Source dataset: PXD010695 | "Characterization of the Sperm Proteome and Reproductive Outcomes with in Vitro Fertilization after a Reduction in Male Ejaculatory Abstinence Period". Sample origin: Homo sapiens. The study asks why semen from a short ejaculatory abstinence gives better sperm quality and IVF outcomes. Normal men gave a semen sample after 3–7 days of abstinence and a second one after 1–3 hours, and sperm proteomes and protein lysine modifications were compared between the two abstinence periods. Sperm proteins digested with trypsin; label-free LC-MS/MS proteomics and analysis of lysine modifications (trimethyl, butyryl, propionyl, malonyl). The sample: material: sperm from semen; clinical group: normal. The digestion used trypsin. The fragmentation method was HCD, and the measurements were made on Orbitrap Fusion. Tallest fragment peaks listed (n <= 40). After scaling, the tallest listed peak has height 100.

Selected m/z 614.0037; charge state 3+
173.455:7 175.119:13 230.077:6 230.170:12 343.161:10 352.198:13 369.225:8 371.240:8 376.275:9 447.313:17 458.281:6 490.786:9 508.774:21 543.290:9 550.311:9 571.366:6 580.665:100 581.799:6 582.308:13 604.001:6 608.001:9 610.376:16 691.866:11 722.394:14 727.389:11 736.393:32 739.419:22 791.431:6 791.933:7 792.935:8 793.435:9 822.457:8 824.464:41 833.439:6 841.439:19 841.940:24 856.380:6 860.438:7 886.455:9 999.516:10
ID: [+229.1629]-K[+100.0160]LC[+57.0215]ERPLASSPPR 90%
Elemental formula: C76[13C]4H135N22[15N]O24S | Precursor error: +0.9 ppm | Intensity explained: 41% | Bonds covered: 7 of 12 | Protein's organism: Homo sapiens | Observed mass: 1838.989 Da | Residues whose order the peaks leave open: C3-E4, P6-A8
Ion assignments: 175.119 y1, 369.225 y3, 543.290 y5, 824.464 y8, 490.786 y9++, 691.866 y12++, 458.281 b1, 571.366 b2, 860.438 b4, 508.774 b5++, 736.393 b10++, 833.439 b12++, 352.198 y3-NH3, 999.516 b5-NH3, 727.389 b10-H2O++, 608.001 p-H2O+++, 343.161 int ASSP, 230.170 whole tag